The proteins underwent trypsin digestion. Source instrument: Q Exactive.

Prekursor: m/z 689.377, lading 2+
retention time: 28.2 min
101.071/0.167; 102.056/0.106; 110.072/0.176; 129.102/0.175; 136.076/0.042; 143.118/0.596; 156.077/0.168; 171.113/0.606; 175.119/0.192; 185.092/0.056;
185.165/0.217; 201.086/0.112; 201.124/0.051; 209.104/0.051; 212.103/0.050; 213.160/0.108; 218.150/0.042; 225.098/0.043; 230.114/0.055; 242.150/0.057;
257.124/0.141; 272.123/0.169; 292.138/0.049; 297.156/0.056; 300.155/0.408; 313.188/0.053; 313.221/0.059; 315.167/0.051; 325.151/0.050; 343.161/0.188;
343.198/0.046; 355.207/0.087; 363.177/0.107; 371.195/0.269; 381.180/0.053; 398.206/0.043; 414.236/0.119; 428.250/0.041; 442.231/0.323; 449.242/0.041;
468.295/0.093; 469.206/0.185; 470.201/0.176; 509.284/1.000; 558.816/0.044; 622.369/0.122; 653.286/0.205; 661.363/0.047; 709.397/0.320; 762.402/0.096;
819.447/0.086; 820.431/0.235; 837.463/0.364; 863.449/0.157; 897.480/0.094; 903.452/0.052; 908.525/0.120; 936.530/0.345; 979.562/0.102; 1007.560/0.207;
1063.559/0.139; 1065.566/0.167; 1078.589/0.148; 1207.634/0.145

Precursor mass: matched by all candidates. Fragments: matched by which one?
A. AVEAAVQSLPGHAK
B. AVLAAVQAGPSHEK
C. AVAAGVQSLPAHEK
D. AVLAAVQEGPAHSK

Answer: A
Matched b and y ions per candidate: 14 for A, 3 for B, 5 for C and 5 for D.

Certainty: very strong
Ions assigned:
509.284 y5
171.113 b2
143.118 a2
300.155 b3
837.463 y8
936.530 y9
442.231 b5
709.397 y7
371.195 b4
820.431 y8-NH3
1007.560 y10
110.072 imm H
129.102 y1-H2O
272.123 internal-EAA
101.071 imm Q
1078.589 y11
1207.634 y12
622.369 y6
414.236 a5
201.086 internal-EA
363.177 internal-PGHA
102.056 imm E
355.207 y3
819.447 y8-H2O
242.150 internal-AAV
297.156 internal-VQS-H2O
209.104 internal-HA
201.124 y2-NH3
315.167 internal-VQS
292.138 internal-PGH
343.198 a4
218.150 y2
428.250 internal-VQSL